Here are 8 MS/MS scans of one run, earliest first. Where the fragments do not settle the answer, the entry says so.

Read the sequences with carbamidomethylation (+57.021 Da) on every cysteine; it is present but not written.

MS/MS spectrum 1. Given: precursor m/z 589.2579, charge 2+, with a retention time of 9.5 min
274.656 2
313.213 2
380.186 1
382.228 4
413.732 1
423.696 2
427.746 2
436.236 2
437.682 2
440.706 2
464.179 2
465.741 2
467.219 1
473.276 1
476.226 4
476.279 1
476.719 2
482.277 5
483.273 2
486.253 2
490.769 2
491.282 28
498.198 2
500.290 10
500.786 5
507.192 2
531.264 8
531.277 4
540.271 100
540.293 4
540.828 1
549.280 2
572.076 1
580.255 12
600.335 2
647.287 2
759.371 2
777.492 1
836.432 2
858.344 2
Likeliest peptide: RRS(+79.97)PS(+79.97)LSSK
Match probability: 0.80
Also possible: RRS(+79.97)PSLSS(+79.97)K [0.10]; RRS(+79.97)PSLS(+79.97)SK [0.05]
These differ only in where the modification sits.
Observed mass: 1176.501 Da
Fragment annotation, assuming the first:
274.656 2 ?
313.213 2 b(2)
380.186 1 b(6)-H3PO4^2
382.228 4 b(3)-H3PO4
413.732 1 ?
423.696 2 b(7)-H3PO4^2
427.746 2 ?
436.236 2 ?
437.682 2 ?
440.706 2 ?
464.179 2 b(7)-NH3^2
465.741 2 ?
467.219 1 b(8)-H3PO4^2
473.276 1 ?
476.226 4 ?
476.279 1 ?
476.719 2 ?
482.277 5 ?
483.273 2 ?
486.253 2 ?
490.769 2 ?
491.282 28 ?
498.198 2 ?
500.290 10 ?
500.786 5 ?
507.192 2 b(8)-H2O^2
531.264 8 ?
531.277 4 ?
540.271 100 precursor-H3PO4^2
540.293 4 ?
540.828 1 ?
549.280 2 ?
572.076 1 ?
580.255 12 precursor-H2O^2
600.335 2 y(6)-H3PO4
647.287 2 ?
759.371 2 b(6)-H3PO4
777.492 1 ?
836.432 2 ?
858.344 2 ?

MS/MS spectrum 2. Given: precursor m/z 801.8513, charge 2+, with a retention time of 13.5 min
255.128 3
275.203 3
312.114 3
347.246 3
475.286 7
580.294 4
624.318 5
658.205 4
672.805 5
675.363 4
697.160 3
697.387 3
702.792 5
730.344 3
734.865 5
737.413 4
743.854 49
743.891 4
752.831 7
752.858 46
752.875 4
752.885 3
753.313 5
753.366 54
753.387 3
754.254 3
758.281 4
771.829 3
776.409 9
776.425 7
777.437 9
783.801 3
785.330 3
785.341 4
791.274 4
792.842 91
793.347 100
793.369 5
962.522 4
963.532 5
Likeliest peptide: EEASGS(+79.97)SVTAEEAKK
Match probability: 0.40
Also possible: EEAS(+79.97)GSSVTAEEAKK [0.35]; EEASGSS(+79.97)VTAEEAKK [0.10]
These differ only in where the modification sits.
Observed mass: 1601.688 Da
Fragment annotation, assuming the first:
255.128 3 ?
275.203 3 y(2)
312.114 3 b(3)-H2O
347.246 3 ?
475.286 7 y(4)
580.294 4 ?
624.318 5 ?
658.205 4 ?
672.805 5 y(13)^2
675.363 4 y(6)
697.160 3 ?
697.387 3 ?
702.792 5 ?
730.344 3 ?
734.865 5 ?
737.413 4 ?
743.854 49 ?
743.891 4 ?
752.831 7 ?
752.858 46 precursor-H3PO4^2
752.875 4 ?
752.885 3 ?
753.313 5 ?
753.366 54 ?
753.387 3 ?
754.254 3 ?
758.281 4 ?
771.829 3 ?
776.409 9 y(7)
776.425 7 ?
777.437 9 ?
783.801 3 ?
785.330 3 ?
785.341 4 ?
791.274 4 ?
792.842 91 precursor-H2O^2
793.347 100 precursor-NH3^2
793.369 5 ?
962.522 4 y(9)
963.532 5 y(9) 13C

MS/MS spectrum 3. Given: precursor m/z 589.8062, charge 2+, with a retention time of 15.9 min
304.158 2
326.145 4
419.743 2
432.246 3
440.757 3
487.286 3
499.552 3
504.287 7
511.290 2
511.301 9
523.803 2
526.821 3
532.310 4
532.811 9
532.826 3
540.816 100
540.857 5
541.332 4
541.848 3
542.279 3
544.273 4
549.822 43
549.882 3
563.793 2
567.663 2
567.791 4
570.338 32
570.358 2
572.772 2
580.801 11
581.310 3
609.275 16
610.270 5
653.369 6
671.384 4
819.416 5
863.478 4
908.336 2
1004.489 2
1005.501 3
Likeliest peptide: TVART(+79.97)PLGQR
Match probability: 0.85
Also possible: T(+79.97)VARTPLGQR [0.10]
These differ only in where the modification sits.
Mass error: +0.8 ppm
Bonds covered: 3 of 9
Observed mass: 1177.598 Da
Residues whose order the peaks leave open: T1-T5, P6-L7, G8-Q9
Fragment annotation, assuming the first:
304.158 2 ?
326.145 4 ?
419.743 2 ?
432.246 3 ?
440.757 3 y(8)-H3PO4^2
487.286 3 ?
499.552 3 ?
504.287 7 ?
511.290 2 ?
511.301 9 b(5)-H3PO4
523.803 2 ?
526.821 3 ?
532.310 4 ?
532.811 9 ?
532.826 3 ?
540.816 100 precursor-H3PO4^2
540.857 5 ?
541.332 4 ?
541.848 3 ?
542.279 3 ?
544.273 4 ?
549.822 43 ?
549.882 3 ?
563.793 2 ?
567.663 2 ?
567.791 4 ?
570.338 32 y(5)
570.358 2 ?
572.772 2 ?
580.801 11 precursor-H2O^2
581.310 3 ?
609.275 16 b(5)
610.270 5 ?
653.369 6 y(6)-H3PO4
671.384 4 ?
819.416 5 b(7)
863.478 4 ?
908.336 2 ?
1004.489 2 b(9)
1005.501 3 ?

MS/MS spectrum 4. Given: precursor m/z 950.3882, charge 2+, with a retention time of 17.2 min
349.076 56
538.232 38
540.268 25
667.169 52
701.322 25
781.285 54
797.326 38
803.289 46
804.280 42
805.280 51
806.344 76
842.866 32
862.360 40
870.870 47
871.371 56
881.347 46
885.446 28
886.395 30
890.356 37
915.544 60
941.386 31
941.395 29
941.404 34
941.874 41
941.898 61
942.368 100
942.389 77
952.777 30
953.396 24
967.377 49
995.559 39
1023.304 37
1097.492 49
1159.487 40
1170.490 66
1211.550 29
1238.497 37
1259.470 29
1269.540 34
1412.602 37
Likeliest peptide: MY(+79.97)LSNNPNSHTDNNAK
Match probability: 0.90
Mass error: +0.0 ppm
Bonds covered: 4 of 15
Observed mass: 1898.762 Da
Residues whose order the peaks leave open: M1-L3, S4-N5, P7-N8, S9-K16
Fragment annotation:
349.076 56 ?
538.232 38 ?
540.268 25 ?
667.169 52 ?
701.322 25 ?
781.285 54 ?
797.326 38 ?
803.289 46 b(6)
804.280 42 ?
805.280 51 ?
806.344 76 ?
842.866 32 ?
862.360 40 ?
870.870 47 ?
871.371 56 ?
881.347 46 ?
885.446 28 ?
886.395 30 y(8)
890.356 37 ?
915.544 60 ?
941.386 31 precursor-H2O^2
941.395 29 ?
941.404 34 ?
941.874 41 precursor-NH3^2
941.898 61 ?
942.368 100 ?
942.389 77 ?
952.777 30 ?
953.396 24 ?
967.377 49 ?
995.559 39 ?
1023.304 37 ?
1097.492 49 y(10)
1159.487 40 ?
1170.490 66 ?
1211.550 29 y(11)
1238.497 37 ?
1259.470 29 ?
1269.540 34 ?
1412.602 37 y(13)

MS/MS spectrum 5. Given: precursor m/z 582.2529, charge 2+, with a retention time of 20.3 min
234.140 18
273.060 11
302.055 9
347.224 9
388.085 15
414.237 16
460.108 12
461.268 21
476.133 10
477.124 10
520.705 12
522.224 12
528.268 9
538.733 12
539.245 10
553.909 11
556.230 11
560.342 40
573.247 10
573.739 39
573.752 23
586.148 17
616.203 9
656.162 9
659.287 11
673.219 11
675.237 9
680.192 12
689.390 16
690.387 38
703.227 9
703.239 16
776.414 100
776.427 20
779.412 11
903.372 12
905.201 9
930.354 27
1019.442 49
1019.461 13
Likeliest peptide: SGY(+79.97)SEVNLSK
Match probability: 0.99
Mass error: +0.4 ppm
Bonds covered: 8 of 9
Observed mass: 1162.491 Da
Residues whose order the peaks leave open: S9-K10
Fragment annotation:
234.140 18 y(2)
273.060 11 ?
302.055 9 ?
347.224 9 y(3)
388.085 15 b(3)
414.237 16 ?
460.108 12 internal Y(+79.97)SE
461.268 21 y(4)
476.133 10 ?
477.124 10 ?
520.705 12 ?
522.224 12 ?
528.268 9 ?
538.733 12 y(9)^2
539.245 10 ?
553.909 11 ?
556.230 11 ?
560.342 40 y(5)
573.247 10 precursor-H2O^2
573.739 39 precursor-NH3^2
573.752 23 ?
586.148 17 b(5)-H2O
616.203 9 ?
656.162 9 ?
659.287 11 ?
673.219 11 ?
675.237 9 a(6)
680.192 12 ?
689.390 16 y(6)
690.387 38 ?
703.227 9 ?
703.239 16 b(6)
776.414 100 y(7)
776.427 20 ?
779.412 11 ?
903.372 12 ?
905.201 9 ?
930.354 27 b(8)
1019.442 49 y(8)
1019.461 13 ?

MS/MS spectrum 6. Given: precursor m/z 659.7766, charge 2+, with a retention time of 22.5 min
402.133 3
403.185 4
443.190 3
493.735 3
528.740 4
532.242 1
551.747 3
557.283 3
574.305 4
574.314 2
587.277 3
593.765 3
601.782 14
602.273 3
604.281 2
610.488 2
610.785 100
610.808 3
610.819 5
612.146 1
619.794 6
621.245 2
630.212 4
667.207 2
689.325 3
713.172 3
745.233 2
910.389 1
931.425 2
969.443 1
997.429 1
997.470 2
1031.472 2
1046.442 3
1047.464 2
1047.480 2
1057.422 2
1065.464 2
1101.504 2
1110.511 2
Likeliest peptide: FSLS(+79.97)DDQRDR
Match probability: 0.95
Mass error: +2.7 ppm
Bonds covered: 2 of 9
Observed mass: 1317.539 Da
Residues whose order the peaks leave open: F1-D5, Q7-R10
Fragment annotation:
402.133 3 ?
403.185 4 ?
443.190 3 ?
493.735 3 y(8)-H3PO4^2
528.740 4 ?
532.242 1 b(5)-H3PO4
551.747 3 ?
557.283 3 y(4)-NH3
574.305 4 y(4)
574.314 2 ?
587.277 3 ?
593.765 3 ?
601.782 14 ?
602.273 3 ?
604.281 2 ?
610.488 2 ?
610.785 100 precursor-H3PO4^2
610.808 3 ?
610.819 5 ?
612.146 1 ?
619.794 6 ?
621.245 2 ?
630.212 4 b(5)
667.207 2 ?
689.325 3 y(5)
713.172 3 ?
745.233 2 b(6)
910.389 1 ?
931.425 2 b(8)-H3PO4
969.443 1 ?
997.429 1 ?
997.470 2 ?
1031.472 2 ?
1046.442 3 b(9)-H3PO4
1047.464 2 ?
1047.480 2 ?
1057.422 2 ?
1065.464 2 ?
1101.504 2 ?
1110.511 2 ?

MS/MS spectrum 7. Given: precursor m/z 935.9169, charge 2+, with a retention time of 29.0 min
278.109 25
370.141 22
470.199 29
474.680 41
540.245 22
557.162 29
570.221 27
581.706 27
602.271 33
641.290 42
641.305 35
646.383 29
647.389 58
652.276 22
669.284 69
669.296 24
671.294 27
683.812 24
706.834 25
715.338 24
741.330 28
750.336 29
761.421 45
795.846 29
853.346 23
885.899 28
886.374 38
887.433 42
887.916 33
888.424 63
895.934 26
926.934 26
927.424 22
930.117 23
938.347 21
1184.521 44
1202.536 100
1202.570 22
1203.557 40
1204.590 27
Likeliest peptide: VYENYPTY(+79.97)DLTERK
Match probability: 0.85
Also possible: VYENYPT(+79.97)YDLTERK [0.05]
These differ only in where the modification sits.
Mass error: +0.3 ppm
Bonds covered: 3 of 13
Observed mass: 1869.819 Da
Residues whose order the peaks leave open: Y2-Y5, P6-D9, L10-K14
Fragment annotation, assuming the first:
278.109 25 ?
370.141 22 ?
470.199 29 ?
474.680 41 ?
540.245 22 ?
557.162 29 internal PTY(+79.97)D
570.221 27 ?
581.706 27 ?
602.271 33 ?
641.290 42 a(5)
641.305 35 ?
646.383 29 y(5)
647.389 58 ?
652.276 22 ?
669.284 69 b(5)
669.296 24 ?
671.294 27 ?
683.812 24 ?
706.834 25 ?
715.338 24 ?
741.330 28 ?
750.336 29 ?
761.421 45 ?
795.846 29 y(12)-H2O^2
853.346 23 ?
885.899 28 ?
886.374 38 y(13)^2
887.433 42 ?
887.916 33 ?
888.424 63 ?
895.934 26 ?
926.934 26 ?
927.424 22 ?
930.117 23 ?
938.347 21 ?
1184.521 44 y(9)-H2O
1202.536 100 y(9)
1202.570 22 ?
1203.557 40 ?
1204.590 27 ?

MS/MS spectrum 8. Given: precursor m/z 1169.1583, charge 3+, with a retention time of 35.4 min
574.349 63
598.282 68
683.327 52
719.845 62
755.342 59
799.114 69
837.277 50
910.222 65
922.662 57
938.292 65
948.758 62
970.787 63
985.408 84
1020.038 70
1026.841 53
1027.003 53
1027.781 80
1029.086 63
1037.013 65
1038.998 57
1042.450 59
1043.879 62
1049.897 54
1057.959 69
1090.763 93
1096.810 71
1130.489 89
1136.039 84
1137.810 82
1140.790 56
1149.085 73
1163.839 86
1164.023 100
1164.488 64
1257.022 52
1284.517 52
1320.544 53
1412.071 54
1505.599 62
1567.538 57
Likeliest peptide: (-17.03)-QVLTAPGS(+79.97)AGQPRS(+79.97)EDEDSLEEAGSPAPGPCPR
Match probability: 0.10
Also possible: (-17.03)-QVLTAPGS(+79.97)AGQPRSEDEDS(+79.97)LEEAGSPAPGPCPR [0.10]; (-17.03)-QVLTAPGS(+79.97)AGQPRSEDEDSLEEAGS(+79.97)PAPGPCPR [0.10]; (-17.03)-QVLTAPGSAGQPRS(+79.97)EDEDS(+79.97)LEEAGSPAPGPCPR [0.05]
These differ only in where the modification sits.
Observed mass: 3504.453 Da
Fragment annotation, assuming the first:
574.349 63 ?
598.282 68 y(12)^2
683.327 52 y(6)
719.845 62 ?
755.342 59 ?
799.114 69 ?
837.277 50 ?
910.222 65 ?
922.662 57 ?
938.292 65 ?
948.758 62 ?
970.787 63 ?
985.408 84 ?
1020.038 70 ?
1026.841 53 ?
1027.003 53 ?
1027.781 80 ?
1029.086 63 ?
1037.013 65 ?
1038.998 57 ?
1042.450 59 b(20)-H3PO4^2
1043.879 62 ?
1049.897 54 ?
1057.959 69 ?
1090.763 93 ?
1096.810 71 ?
1130.489 89 ?
1136.039 84 ?
1137.810 82 ?
1140.790 56 ?
1149.085 73 ?
1163.839 86 ?
1164.023 100 ?
1164.488 64 ?
1257.022 52 ?
1284.517 52 b(24)^2
1320.544 53 ?
1412.071 54 b(27)^2
1505.599 62 y(28)^2
1567.538 57 ?

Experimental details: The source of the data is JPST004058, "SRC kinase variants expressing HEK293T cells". The sample analysed here came from Homo sapiens. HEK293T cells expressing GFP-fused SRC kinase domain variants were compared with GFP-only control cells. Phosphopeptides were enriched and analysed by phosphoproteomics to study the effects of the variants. Recorded for this sample: strain: HEK293T; material: cell lysate; extract: TiO2 phosphopeptide enrichment. The proteins had been digested by trypsin.